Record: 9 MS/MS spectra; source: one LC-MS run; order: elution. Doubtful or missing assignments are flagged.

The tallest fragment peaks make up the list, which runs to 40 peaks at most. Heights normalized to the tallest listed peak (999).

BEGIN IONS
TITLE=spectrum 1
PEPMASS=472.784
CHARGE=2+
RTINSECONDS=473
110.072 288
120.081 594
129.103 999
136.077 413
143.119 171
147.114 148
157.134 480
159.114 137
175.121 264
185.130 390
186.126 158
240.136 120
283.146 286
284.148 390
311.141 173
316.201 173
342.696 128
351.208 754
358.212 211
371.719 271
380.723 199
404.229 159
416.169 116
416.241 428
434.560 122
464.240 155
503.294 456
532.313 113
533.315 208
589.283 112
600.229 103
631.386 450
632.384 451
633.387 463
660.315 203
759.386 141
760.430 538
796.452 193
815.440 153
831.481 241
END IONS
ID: LAEKVQTR
Assignment confidence: 99%
Also possible: none close
Calculated monoisotopic mass: 943.5451 Da | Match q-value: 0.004 | Termini: one end was not made by the enzyme
Interpreted peaks: a2 = 157.134, y1 = 175.121, b2 = 185.130, y5²⁺ = 316.201, y6-H2O²⁺ = 371.719, y6²⁺ = 380.723, y3 = 404.229, y7²⁺ = 416.241, y4 = 503.294, y5 = 631.386, y6 = 760.430, y7 = 831.481

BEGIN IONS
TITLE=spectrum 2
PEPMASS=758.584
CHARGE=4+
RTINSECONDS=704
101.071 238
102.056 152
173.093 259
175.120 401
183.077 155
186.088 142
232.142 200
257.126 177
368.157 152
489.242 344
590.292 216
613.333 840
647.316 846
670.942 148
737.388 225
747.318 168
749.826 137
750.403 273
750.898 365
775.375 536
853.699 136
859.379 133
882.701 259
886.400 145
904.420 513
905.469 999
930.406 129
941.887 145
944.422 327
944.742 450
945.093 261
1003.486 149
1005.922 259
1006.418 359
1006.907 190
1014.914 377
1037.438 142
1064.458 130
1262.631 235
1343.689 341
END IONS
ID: EAGQAQMNKGAGTSAEETTQVEQGTGAEGR with a calcium ion in place of two protons (+37.947 Da) (unlocalised)
Assignment confidence: 40%
Also possible: another sequence or form (60%)
Interpreted peaks: Imm-Q = 101.071, a1 = 102.056, a2 = 173.093, y1 = 175.120, b2-H2O = 183.077, internal GQ = 186.088, y2 = 232.142, internal AGQ = 257.126, b4-H2O = 368.157, y5 = 489.242, y6 = 590.292, y7 = 647.316, y8 = 775.375, y9-H2O = 886.400, y9 = 904.420, b19-H2O²⁺ = 941.887, y28³⁺ = 944.422, y10 = 1003.486, b20-H2O²⁺ = 1005.922, b20-NH3²⁺ = 1006.418, b20²⁺ = 1014.914, y21²⁺ = 1037.438, b21²⁺ = 1064.458

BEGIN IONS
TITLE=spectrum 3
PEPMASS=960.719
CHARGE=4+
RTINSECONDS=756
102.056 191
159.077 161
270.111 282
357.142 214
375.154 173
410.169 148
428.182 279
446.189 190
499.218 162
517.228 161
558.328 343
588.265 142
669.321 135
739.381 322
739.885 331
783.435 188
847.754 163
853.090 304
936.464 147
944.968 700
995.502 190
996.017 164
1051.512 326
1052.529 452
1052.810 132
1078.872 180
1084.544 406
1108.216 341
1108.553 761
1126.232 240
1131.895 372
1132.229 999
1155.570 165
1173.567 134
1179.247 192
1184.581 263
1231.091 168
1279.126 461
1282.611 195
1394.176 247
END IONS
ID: ASESAAAVTQHTQPNQDLTPAQDHRNEGTPQPLNSK as its M+1 isotope
Assignment confidence: 70%
Also possible: ASESAAAVTQHTQPN[Deamidated]QDLTPAQDHRNEGTPQPLNSK (10%); another sequence or form (20%)
Interpreted peaks for the leading candidate: Imm-E = 102.056, b2 = 159.077, b3-H2O = 270.111, b4-H2O = 357.142, b4 = 375.154, b5-H2O = 428.182, b5 = 446.189, b6-H2O = 499.218, b6 = 517.228, y5 = 558.328, b7 = 588.265, b8-H2O = 669.321, y13²⁺ = 739.381, y13²⁺+i = 739.885, y7 = 783.435, y23³⁺ = 853.090, y17-NH3²⁺ = 936.464, y17²⁺ = 944.968, y18²⁺ = 995.502, y28³⁺ = 1051.512, y10-H2O = 1052.529, y29³⁺ = 1084.544, y30³⁺ = 1108.216, y30³⁺+i = 1108.553, y31³⁺ = 1131.895, y31³⁺+i = 1132.229, y32³⁺ = 1155.570, y21²⁺ = 1173.567, y11 = 1184.581, y23²⁺ = 1279.126, b13 = 1282.611

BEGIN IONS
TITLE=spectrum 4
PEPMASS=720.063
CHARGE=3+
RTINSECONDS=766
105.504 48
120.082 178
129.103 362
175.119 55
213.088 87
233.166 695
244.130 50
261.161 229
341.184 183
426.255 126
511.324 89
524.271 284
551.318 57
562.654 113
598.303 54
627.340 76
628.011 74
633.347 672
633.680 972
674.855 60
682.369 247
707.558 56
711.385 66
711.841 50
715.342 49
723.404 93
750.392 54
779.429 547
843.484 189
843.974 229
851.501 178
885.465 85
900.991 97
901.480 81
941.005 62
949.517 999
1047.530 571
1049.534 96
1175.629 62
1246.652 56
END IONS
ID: IFPDKPITAKPAETR[Methyl]MGSGK
Assignment confidence: 30%
Also possible: another sequence or form (70%)
Interpreted peaks: Imm-F = 120.082, y1-H2O = 129.103, internal PD = 213.088, a2 = 233.166, internal DK = 244.130, b2 = 261.161, b6-NH3²⁺ = 341.184, internal PITAK = 511.324, y10²⁺ = 524.271, internal PDKPI = 551.318, y18³⁺ = 633.347, y18³⁺+i = 633.680, y19³⁺ = 682.369, y7 = 750.392, y15²⁺ = 779.429, y16²⁺ = 843.484, y17²⁺ = 900.991, y18-NH3²⁺ = 941.005, y18²⁺ = 949.517, y10 = 1047.530, y11 = 1175.629, y12 = 1246.652

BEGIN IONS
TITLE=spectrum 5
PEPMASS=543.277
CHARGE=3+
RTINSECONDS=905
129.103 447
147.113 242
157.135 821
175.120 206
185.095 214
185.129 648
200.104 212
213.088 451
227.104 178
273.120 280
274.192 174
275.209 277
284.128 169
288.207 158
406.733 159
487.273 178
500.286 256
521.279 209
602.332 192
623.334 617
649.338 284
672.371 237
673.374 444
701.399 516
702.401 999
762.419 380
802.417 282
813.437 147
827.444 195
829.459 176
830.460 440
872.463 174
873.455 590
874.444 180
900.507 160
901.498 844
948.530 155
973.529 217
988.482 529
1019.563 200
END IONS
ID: ANS[Dehydrated]QPEASVLQMDKK
Assignment confidence: 70%
Also possible: ANSQPE[Dehydrated]ASVLQMDKK (5%); another sequence or form (25%)
Interpreted peaks for the leading candidate: y1-H2O = 129.103, y1 = 147.113, y2 = 275.209, y4 = 521.279, y11²⁺ = 623.334, y5 = 649.338, y6 = 762.419, y8 = 948.530, y9 = 1019.563

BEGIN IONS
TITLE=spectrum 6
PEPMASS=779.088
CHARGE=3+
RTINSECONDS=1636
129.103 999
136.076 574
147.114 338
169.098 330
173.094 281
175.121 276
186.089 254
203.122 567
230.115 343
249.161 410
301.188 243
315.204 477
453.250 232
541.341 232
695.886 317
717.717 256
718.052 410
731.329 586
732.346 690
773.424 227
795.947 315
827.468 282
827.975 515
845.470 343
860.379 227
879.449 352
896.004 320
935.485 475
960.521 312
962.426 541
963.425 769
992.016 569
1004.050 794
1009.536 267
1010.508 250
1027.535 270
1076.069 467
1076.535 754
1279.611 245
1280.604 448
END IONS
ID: TAGVSETVSLGPLIHN[Deamidated]QQVVER
Assignment confidence: 40%
Also possible: TAGVSETVSLGPLIHNQQ[Deamidated]VVER (20%); TAGVSETVSLGPLIHNQ[Deamidated]QVVER (20%); another sequence or form (20%)
Interpreted peaks for the leading candidate: b2 = 173.094, y1 = 175.121, b3 = 230.115, y12²⁺ = 695.886, prec-NH3³⁺ = 773.424, y14²⁺ = 795.947, y15²⁺ = 845.470, y16²⁺ = 896.004, y17²⁺ = 960.521, y18²⁺ = 1004.050, y8 = 1010.508

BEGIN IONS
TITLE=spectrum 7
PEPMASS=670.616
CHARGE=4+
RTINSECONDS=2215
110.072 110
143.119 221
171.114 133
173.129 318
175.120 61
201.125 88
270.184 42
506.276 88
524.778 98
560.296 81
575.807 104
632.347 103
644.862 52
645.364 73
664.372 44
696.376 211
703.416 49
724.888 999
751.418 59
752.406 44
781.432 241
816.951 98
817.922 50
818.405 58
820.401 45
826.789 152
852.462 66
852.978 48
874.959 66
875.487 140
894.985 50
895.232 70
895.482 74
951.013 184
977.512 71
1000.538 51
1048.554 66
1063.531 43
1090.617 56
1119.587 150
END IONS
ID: SLGGSDRFATAVNIAQTLGSLEKVSR as its M+2 isotope
Assignment confidence: 50%
Also possible: SLGGSDRFATAVN[Deamidated]IAQTLGSLEKVSR as its M+1 isotope (5%); another sequence or form (45%)
Interpreted peaks for the leading candidate: a2 = 173.129, y1 = 175.120, b2 = 201.125, y12²⁺ = 644.862, y12²⁺+i = 645.364, b8 = 820.401, y8 = 875.487, b11 = 1063.531

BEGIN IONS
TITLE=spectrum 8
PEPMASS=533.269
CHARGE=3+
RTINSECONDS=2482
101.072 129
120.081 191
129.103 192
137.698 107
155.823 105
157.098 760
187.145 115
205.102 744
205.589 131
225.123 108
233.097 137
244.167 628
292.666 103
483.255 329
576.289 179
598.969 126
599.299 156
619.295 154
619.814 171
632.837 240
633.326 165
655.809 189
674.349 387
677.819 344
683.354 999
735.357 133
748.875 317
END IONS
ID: TMTLADLGLSALEPK + a calcium ion in place of two protons (+37.947 Da) (site open)
Assignment confidence: 40%
Also possible: another sequence or form (60%)
Interpreted peaks: y1-H2O = 129.103, a2 = 205.102, b2 = 233.097, y2 = 244.167, y9²⁺ = 483.255, y11²⁺ = 576.289, y12²⁺ = 632.837, y13-H2O²⁺ = 674.349, y13²⁺ = 683.354, y14²⁺ = 748.875

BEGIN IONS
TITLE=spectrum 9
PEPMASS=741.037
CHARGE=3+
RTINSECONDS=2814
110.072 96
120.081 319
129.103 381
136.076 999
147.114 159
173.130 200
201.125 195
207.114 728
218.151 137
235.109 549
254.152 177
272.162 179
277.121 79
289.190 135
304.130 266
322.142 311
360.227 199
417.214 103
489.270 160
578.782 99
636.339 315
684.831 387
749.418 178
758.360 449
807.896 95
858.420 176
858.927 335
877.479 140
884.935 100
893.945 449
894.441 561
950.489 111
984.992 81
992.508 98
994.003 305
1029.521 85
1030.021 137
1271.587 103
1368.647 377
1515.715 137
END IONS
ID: YASLATVFPDAADQLFEAAAK plus a sodium ion in place of a proton (+21.982 Da), site not determined
Assignment confidence: 90%
Also possible: none close
Interpreted peaks: Imm-F = 120.081, y1-H2O = 129.103, Imm-Y = 136.076, y1 = 147.114, y2-NH3 = 201.125, a2 = 207.114, y2 = 218.151, b2 = 235.109, y3-NH3 = 272.162, internal FE = 277.121, y3 = 289.190, b3-H2O = 304.130, b3 = 322.142, y4 = 360.227, b4-H2O = 417.214, y5 = 489.270, y11²⁺ = 578.782, y6 = 636.339, y13²⁺ = 684.831, y7 = 749.418, y14²⁺ = 758.360, y15²⁺ = 807.896, y16²⁺ = 858.420, y16²⁺+i = 858.927, y8 = 877.479, y17-H2O²⁺ = 884.935, y17²⁺ = 893.945, y17²⁺+i = 894.441, b9 = 950.489, y19-H2O²⁺ = 984.992, y19²⁺ = 994.003, y20²⁺ = 1029.521, y20²⁺+i = 1030.021, y12 = 1271.587, y13 = 1368.647, y14 = 1515.715

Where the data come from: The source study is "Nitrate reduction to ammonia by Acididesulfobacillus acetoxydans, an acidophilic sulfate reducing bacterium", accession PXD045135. Species sampled: Acididesulfobacillus acetoxydans. Sample details: strain: DSM 29876; material: cells; medium: anoxic basal medium with glycerol and yeast extract; time: mid-exponential phase; treatment: nitrate as electron acceptor (20 mM nitrate). The digesting enzyme was trypsin. Spectra were recorded on Orbitrap Exploris 480 using HCD fragmentation.